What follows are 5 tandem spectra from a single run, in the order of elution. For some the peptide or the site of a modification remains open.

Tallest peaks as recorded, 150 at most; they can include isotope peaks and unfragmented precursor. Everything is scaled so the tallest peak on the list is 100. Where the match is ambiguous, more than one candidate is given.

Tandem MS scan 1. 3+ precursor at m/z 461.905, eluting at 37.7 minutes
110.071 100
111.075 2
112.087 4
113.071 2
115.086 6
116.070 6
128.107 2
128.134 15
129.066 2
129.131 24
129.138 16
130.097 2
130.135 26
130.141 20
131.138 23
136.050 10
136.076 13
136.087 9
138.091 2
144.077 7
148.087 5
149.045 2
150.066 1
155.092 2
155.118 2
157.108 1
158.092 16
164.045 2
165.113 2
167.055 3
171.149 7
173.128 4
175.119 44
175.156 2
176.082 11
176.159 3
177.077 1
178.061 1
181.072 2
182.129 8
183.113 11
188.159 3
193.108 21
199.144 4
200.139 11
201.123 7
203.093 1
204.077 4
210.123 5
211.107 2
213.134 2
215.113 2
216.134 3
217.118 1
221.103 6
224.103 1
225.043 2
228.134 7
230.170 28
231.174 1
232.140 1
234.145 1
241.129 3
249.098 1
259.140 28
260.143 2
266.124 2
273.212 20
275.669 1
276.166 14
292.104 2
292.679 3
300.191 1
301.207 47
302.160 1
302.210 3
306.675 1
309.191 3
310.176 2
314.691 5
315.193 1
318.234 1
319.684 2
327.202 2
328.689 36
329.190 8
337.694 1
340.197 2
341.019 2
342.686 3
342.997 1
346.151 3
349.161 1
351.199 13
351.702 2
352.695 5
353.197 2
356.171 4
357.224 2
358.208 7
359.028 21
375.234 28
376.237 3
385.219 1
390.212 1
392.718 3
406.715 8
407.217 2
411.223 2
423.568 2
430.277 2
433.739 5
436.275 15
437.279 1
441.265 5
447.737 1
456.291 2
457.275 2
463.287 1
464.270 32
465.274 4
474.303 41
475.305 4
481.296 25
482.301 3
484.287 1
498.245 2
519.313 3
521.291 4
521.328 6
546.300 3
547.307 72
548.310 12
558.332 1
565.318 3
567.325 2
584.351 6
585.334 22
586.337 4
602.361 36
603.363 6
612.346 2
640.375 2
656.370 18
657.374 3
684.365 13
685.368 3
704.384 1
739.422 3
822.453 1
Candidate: [+229.1629]-AYT[+79.9663]HQVVTR
Estimated confidence: high
Theoretical neutral mass: 1382.6911 Da; Intensity explained: 69%; Species: Homo sapiens
Peaks accounted for: 175.119 [y1]; 276.166 [y2]; 375.234 [y3]; 474.303 [y4]; 602.361 [y5]; 739.422 [y6]; 301.207 [b1]; 464.270 [b2]; 157.108 [y1-H2O]; 158.092 [y1-NH3]; 259.140 [y2-NH3]; 357.224 [y3-H2O]; 358.208 [y3-NH3]; 456.291 [y4-H2O]; 457.275 [y4-NH3]; 584.351 [y5-H2O]; 585.334 [y5-NH3]; 292.679 [y5-H2O++]; 822.453 [y7-H3PO4]; 547.307 [b3-H3PO4]; 684.365 [b4-H3PO4]; 342.686 [b4-H3PO4++]; 406.715 [b5-H3PO4++]; 273.212 [a1]; 436.275 [a2]; 171.149 [int(VV-CO)]; 173.128 [int(VT-CO)]; 183.113 [int(VT-H2O)]; 199.144 [int(VV)]; 200.139 [int(QV-CO)]; 201.123 [int(VT)]; 228.134 [int(QV)]; 266.124 [int(HQ)]; 300.191 [int(VVT)]; 327.202 [int(QVV)]; 110.071 [immonium H]; 112.087 [immonium R-NH3]; 136.076 [immonium Y]; 230.170 [intact tag]; 128.134 [tag reporter]; 129.131 [tag reporter]; 129.138 [tag reporter]; 130.135 [tag reporter]; 130.141 [tag reporter]; 131.138 [tag reporter]; 111.075 [immonium H iso1]; 231.174 [intact tag iso1]; 260.143 [y2-NH3 iso1]; 302.210 [b1 iso1]; 376.237 [y3 iso1]; 407.217 [b5-H3PO4++ iso1]; 437.279 [a2 iso1]; 465.274 [b2 iso1]; 475.305 [y4 iso1]; 548.310 [b3-H3PO4 iso1]; 586.337 [y5-NH3 iso1]; 603.363 [y5 iso1]; 685.368 [b4-H3PO4 iso1]

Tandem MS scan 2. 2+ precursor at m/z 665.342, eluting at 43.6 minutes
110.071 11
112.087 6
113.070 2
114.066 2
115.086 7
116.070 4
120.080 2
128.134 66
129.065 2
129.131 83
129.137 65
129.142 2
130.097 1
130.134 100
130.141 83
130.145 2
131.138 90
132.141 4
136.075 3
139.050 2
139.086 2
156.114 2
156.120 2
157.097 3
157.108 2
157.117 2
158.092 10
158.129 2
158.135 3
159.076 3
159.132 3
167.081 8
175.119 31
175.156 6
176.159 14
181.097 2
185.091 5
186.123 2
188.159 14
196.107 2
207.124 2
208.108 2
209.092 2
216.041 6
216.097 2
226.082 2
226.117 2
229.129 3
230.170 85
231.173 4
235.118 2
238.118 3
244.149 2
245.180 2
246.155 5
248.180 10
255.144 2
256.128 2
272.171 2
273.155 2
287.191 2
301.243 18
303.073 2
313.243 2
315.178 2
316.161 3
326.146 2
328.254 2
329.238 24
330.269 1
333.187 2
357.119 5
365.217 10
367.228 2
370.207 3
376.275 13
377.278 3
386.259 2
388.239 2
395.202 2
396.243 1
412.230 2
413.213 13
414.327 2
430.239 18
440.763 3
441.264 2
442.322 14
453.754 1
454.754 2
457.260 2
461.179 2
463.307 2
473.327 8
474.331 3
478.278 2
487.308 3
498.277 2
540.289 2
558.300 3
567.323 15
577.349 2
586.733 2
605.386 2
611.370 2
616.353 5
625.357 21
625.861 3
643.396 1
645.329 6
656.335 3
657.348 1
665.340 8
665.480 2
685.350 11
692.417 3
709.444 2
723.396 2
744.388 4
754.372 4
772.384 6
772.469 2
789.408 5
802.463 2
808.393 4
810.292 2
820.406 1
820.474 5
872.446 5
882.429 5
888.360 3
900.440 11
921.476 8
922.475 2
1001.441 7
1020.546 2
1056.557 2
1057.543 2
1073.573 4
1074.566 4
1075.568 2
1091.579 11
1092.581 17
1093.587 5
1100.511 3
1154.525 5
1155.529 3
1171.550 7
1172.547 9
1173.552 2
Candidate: [+229.1629]-VIY[+79.9663]SQPSAR
Estimated confidence: high
Theoretical neutral mass: 1328.6693 Da; Intensity explained: 68%; Species: Homo sapiens
Peaks accounted for: 175.119 [y1]; 246.155 [y2]; 333.187 [y3]; 430.239 [y4]; 558.300 [y5]; 645.329 [y6]; 888.360 [y7]; 1001.441 [y8]; 329.238 [b1]; 442.322 [b2]; 685.350 [b3]; 772.384 [b4]; 900.440 [b5]; 157.108 [y1-H2O]; 158.092 [y1-NH3]; 229.129 [y2-NH3]; 315.178 [y3-H2O]; 316.161 [y3-NH3]; 412.230 [y4-H2O]; 413.213 [y4-NH3]; 540.289 [y5-H2O]; 754.372 [b4-H2O]; 882.429 [b5-H2O]; 301.243 [a1]; 414.327 [a2]; 744.388 [a4]; 872.446 [a5]; 616.353 [precursor-H3PO4++]; 656.335 [precursor-H2O++]; 665.340 [precursor++]; 238.118 [int(PSA-H2O)]; 256.128 [int(PSA)]; 112.087 [immonium R-NH3]; 136.075 [immonium Y]; 216.041 [immonium Y(ph)]; 230.170 [intact tag]; 128.134 [tag reporter]; 129.131 [tag reporter]; 129.137 [tag reporter]; 129.142 [tag reporter]; 130.134 [tag reporter]; 130.141 [tag reporter]; 130.145 [tag reporter]; 131.138 [tag reporter]; 132.141 [tag reporter iso1]; 231.173 [intact tag iso1]

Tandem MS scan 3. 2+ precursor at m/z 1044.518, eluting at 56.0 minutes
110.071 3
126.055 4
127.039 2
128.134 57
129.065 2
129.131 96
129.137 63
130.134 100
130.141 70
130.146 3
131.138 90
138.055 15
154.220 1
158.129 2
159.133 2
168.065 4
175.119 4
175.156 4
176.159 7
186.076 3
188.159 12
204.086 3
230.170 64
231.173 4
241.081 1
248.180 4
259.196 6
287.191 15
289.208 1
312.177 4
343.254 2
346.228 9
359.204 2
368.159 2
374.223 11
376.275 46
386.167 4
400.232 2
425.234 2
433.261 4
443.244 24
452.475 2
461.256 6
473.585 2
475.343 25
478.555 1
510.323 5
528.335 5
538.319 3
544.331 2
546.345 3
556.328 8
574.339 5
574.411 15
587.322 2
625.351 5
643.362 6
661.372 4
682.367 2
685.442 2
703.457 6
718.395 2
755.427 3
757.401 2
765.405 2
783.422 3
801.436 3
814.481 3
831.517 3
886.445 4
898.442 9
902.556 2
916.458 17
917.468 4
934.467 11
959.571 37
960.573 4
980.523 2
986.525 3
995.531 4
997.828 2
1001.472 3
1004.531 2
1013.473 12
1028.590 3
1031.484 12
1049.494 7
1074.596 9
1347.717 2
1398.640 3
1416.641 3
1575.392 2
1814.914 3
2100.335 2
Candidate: [+229.1629]-GSSLSGT[+79.9663]DDGAQEVVK[+229.1629]
Estimated confidence: high
Theoretical neutral mass: 2087.0189 Da; Intensity explained: 81%; Species: Homo sapiens
Peaks accounted for: 376.275 [y1]; 475.343 [y2]; 574.411 [y3]; 703.457 [y4]; 831.517 [y5]; 902.556 [y6]; 959.571 [y7]; 1074.596 [y8]; 287.191 [b1]; 374.223 [b2]; 461.256 [b3]; 574.339 [b4]; 661.372 [b5]; 718.395 [b6]; 685.442 [y4-H2O]; 814.481 [y5-NH3]; 765.405 [y13-H3PO4++]; 443.244 [b3-H2O]; 556.328 [b4-H2O]; 643.362 [b5-H2O]; 801.436 [b7-H3PO4]; 916.458 [b8-H3PO4]; 1031.484 [b9-H3PO4]; 1416.641 [b13-H3PO4]; 259.196 [a1]; 346.228 [a2]; 433.261 [a3]; 546.345 [a4]; 995.531 [precursor-H3PO4++]; 129.065 [int(GA)]; 386.167 [int(GAQE)]; 230.170 [intact tag]; 128.134 [tag reporter]; 129.131 [tag reporter]; 129.137 [tag reporter]; 130.134 [tag reporter]; 130.141 [tag reporter]; 130.146 [tag reporter]; 131.138 [tag reporter]; 231.173 [intact tag iso1]; 917.468 [b8-H3PO4 iso1]; 960.573 [y7 iso1]

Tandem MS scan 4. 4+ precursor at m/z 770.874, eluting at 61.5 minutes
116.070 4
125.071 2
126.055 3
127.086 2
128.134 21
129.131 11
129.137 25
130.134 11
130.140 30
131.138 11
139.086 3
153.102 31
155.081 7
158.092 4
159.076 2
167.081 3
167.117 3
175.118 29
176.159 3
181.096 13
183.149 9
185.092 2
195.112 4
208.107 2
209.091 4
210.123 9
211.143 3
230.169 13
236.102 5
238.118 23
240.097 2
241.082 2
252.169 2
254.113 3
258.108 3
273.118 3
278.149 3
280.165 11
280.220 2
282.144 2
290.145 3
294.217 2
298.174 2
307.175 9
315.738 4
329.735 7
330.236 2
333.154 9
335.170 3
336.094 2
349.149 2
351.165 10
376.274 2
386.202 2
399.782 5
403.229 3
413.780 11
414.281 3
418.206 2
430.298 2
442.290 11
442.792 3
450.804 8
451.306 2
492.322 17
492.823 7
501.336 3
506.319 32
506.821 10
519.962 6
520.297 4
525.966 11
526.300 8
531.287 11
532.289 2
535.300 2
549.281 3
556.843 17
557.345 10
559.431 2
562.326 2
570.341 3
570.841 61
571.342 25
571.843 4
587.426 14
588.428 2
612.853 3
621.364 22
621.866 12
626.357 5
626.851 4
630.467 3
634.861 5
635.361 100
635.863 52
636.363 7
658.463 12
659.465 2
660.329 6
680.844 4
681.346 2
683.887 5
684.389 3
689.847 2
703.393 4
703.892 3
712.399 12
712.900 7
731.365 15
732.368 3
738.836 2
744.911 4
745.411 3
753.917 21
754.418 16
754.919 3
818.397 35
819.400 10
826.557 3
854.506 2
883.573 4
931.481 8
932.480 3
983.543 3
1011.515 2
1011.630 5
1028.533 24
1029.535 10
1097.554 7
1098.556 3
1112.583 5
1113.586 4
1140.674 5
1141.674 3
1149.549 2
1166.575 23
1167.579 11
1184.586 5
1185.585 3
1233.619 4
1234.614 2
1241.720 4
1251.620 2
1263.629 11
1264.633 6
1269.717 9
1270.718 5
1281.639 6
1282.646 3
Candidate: [+229.1629]-K[+229.1629]APAGQEEPGT[+79.9663]PPSS[+79.9663]PLSAEQLDR
Estimated confidence: high
Theoretical neutral mass: 3079.4670 Da; Intensity explained: 69%; Species: Homo sapiens
Peaks accounted for: 175.118 [y1]; 290.145 [y2]; 403.229 [y3]; 531.287 [y4]; 660.329 [y5]; 731.365 [y6]; 818.397 [y7]; 931.481 [y8]; 1028.533 [y9]; 738.836 [y13++]; 587.426 [b1]; 294.217 [b1++]; 658.463 [b2]; 329.735 [b2++]; 826.557 [b4]; 413.780 [b4++]; 883.573 [b5]; 442.290 [b5++]; 1011.630 [b6]; 506.319 [b6++]; 1140.674 [b7]; 570.841 [b7++]; 1269.717 [b8]; 635.361 [b8++]; 683.887 [b9++]; 712.399 [b10++]; 158.092 [y1-NH3]; 273.118 [y2-NH3]; 386.202 [y3-NH3]; 1011.515 [y9-NH3]; 1097.554 [y10-H3PO4]; 549.281 [y10-H3PO4++]; 1184.586 [y11-H3PO4]; 1281.639 [y12-H3PO4]; 689.847 [y13-H3PO4++]; 562.326 [b7-NH3++]; 626.357 [b8-H2O++]; 626.851 [b8-NH3++]; 703.393 [b10-H2O++]; 753.917 [b11-H3PO4++]; 559.431 [a1]; 630.467 [a2]; 1241.720 [a8]; 127.086 [int(PG-CO)]; 155.081 [int(PG)]; 159.076 [int(SA)]; 167.081 [int(PS-H2O)]; 167.117 [int(PP-CO)]; 183.149 [int(PL-CO)]; 185.092 [int(PS)]; 195.112 [int(PP)]; 211.143 [int(PL)]; 240.097 [int(QE-H2O)]; 258.108 [int(QE)]; 280.165 [int(PLS-H2O)]; 282.144 [int(PPS)]; 298.174 [int(PLS)]; 336.094 [int(PGT[+79.9663])]; 230.169 [intact tag]; 128.134 [tag reporter]; 129.131 [tag reporter]; 129.137 [tag reporter]; 130.134 [tag reporter]; 130.140 [tag reporter]; 131.138 [tag reporter]; 330.236 [b2++ iso1]; 414.281 [b4++ iso1]; 442.792 [b5++ iso1]; 506.821 [b6++ iso1]; 532.289 [y4 iso1]; 571.342 [b7++ iso1]; 571.843 [b7++ iso2]; 588.428 [b1 iso1]; 635.863 [b8++ iso1]; 636.363 [b8++ iso2]; 659.465 [b2 iso1]; 684.389 [b9++ iso1]; 703.892 [b10-H2O++ iso1]; 712.900 [b10++ iso1]; 732.368 [y6 iso1]; 754.418 [b11-H3PO4++ iso1]; 754.919 [b11-H3PO4++ iso2]; 819.400 [y7 iso1]; 932.480 [y8 iso1]; 1029.535 [y9 iso1]; 1098.556 [y10-H3PO4 iso1]; 1141.674 [b7 iso1]; 1185.585 [y11-H3PO4 iso1]; 1270.718 [b8 iso1]; 1282.646 [y12-H3PO4 iso1]

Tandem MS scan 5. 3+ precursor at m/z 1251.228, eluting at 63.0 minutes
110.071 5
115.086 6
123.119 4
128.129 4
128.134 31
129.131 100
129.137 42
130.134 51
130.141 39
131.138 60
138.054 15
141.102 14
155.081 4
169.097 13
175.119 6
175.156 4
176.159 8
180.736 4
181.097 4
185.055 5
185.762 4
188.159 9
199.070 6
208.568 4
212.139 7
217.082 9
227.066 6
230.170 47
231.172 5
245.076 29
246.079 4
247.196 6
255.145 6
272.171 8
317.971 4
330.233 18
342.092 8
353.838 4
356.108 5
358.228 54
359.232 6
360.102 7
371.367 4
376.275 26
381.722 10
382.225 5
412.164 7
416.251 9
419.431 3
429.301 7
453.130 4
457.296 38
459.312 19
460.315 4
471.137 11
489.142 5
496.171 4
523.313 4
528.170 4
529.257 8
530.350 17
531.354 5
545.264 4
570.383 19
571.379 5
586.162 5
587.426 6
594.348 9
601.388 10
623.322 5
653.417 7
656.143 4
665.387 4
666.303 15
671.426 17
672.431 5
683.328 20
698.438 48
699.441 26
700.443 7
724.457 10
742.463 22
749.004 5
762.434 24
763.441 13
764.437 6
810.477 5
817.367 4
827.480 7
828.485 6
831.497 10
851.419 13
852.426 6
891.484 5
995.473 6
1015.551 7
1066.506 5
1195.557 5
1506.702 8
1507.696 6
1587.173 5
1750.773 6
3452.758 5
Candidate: [+229.1629]-QVLTAPGS[+79.9663]AGQPRSEDEDS[+79.9663]LEEAGSPAPGPC[+57.0215]PR
Estimated confidence: medium
Next best: [+229.1629]-QVLTAPGSAGQPRS[+79.9663]EDEDS[+79.9663]LEEAGSPAPGPC[+57.0215]PR (very low); [+229.1629]-QVLTAPGS[+79.9663]AGQPRS[+79.9663]EDEDSLEEAGSPAPGPC[+57.0215]PR (very low)
The fragments leave the site open.
Species: Homo sapiens
Peaks accounted for (first sequence): 175.119 [y1]; 272.171 [y2]; 529.257 [y4]; 683.328 [y6]; 851.419 [y8]; 995.473 [y10]; 1066.506 [y11]; 1195.557 [y12]; 358.228 [b1]; 457.296 [b2]; 570.383 [b3]; 671.426 [b4]; 742.463 [b5]; 255.145 [y2-NH3]; 666.303 [y6-NH3]; 1506.702 [y15-H3PO4]; 1750.773 [y17-H3PO4]; 653.417 [b4-H2O]; 724.457 [b5-H2O]; 330.233 [a1]; 429.301 [a2]; 342.092 [int(DED-H2O)]; 360.102 [int(DED)]; 412.164 [int(PGPC[+57.0215])]; 489.142 [int(EDED)]; 230.170 [intact tag]; 128.129 [tag reporter]; 128.134 [tag reporter]; 129.131 [tag reporter]; 129.137 [tag reporter]; 130.134 [tag reporter]; 130.141 [tag reporter]; 131.138 [tag reporter]; 231.172 [intact tag iso1]; 359.232 [b1 iso1]; 672.431 [b4 iso1]; 852.426 [y8 iso1]; 1507.696 [y15-H3PO4 iso1]

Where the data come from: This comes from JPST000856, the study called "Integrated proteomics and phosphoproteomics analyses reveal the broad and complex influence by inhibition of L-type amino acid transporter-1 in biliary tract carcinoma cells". Sampled organism(s): Homo sapiens. Four biliary tract cancer cell lines were treated with the LAT1-specific inhibitor JPH203 to examine changes in protein expression and phosphorylation signalling. Treated and control samples of each cell line were labelled with tandem mass tags and analysed as whole proteome and as IMAC-enriched phosphoproteome, each labelled set split into several fractions. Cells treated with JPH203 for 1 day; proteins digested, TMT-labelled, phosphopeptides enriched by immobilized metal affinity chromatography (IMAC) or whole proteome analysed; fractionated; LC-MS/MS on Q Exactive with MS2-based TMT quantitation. Sample conditions: strain: KKU-100; material: biliary tract cancer cells; extract: IMAC phosphopeptide enrichment. Peptides were generated by digestion with trypsin. Spectrometer: Q Exactive.